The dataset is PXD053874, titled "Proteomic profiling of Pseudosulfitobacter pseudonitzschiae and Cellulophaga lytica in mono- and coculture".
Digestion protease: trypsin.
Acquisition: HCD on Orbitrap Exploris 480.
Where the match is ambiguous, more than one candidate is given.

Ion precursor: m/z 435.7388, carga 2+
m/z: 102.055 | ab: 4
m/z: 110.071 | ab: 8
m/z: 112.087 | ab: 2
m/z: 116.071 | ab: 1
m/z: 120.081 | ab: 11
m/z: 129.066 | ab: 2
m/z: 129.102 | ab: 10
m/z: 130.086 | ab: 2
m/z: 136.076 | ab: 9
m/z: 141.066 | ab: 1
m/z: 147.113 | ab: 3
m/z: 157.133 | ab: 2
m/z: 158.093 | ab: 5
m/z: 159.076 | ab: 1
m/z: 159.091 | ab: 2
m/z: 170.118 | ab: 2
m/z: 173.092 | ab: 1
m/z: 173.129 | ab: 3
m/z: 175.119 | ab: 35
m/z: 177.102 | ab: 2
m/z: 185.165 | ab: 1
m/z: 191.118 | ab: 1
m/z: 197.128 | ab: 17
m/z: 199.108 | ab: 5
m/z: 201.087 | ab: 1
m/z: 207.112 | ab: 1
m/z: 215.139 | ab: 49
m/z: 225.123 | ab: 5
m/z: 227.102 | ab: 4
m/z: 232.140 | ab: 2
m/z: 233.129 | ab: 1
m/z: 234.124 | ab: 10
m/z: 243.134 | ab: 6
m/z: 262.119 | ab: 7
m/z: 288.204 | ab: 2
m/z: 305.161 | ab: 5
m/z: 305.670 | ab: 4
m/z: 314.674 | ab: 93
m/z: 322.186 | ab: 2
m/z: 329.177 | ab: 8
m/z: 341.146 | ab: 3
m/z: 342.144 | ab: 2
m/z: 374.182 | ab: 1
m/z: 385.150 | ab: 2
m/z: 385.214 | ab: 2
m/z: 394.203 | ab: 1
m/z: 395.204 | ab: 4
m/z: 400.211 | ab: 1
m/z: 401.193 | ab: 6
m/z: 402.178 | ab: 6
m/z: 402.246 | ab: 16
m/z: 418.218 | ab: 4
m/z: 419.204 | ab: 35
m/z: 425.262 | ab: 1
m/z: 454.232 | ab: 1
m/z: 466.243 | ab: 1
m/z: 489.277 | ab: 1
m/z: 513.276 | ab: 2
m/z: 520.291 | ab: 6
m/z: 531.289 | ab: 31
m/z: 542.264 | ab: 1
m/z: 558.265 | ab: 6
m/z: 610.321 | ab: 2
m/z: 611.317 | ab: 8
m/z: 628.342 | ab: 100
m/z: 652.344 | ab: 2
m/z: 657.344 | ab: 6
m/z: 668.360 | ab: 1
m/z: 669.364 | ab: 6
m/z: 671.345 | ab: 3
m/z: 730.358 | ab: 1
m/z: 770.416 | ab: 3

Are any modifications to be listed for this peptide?
No modification to report.

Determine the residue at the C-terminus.
The residue is arginine (R).

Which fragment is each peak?
y5 628.34
y5^2 314.67
a2 215.14
y1 175.12
y4 531.29
y3 402.25
y5-NH3 611.32
b2 243.13
internal PE-CO 199.11
y1-NH3 158.09
b2-H2O 225.12
internal PE 227.10
a1 102.06
y5-H2O^2 305.67
internal PEN 341.15
y4-H2O 513.28
y2 288.20
imm(R-NH3) 112.09
internal LPEN 454.23

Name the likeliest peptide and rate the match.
{"ELPENLR": "99%"}

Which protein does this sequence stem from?
Secreted protein (Celly_2193, F0RF39, Cellulophaga lytica), residues 149 to 155.

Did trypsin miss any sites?
Count: 0.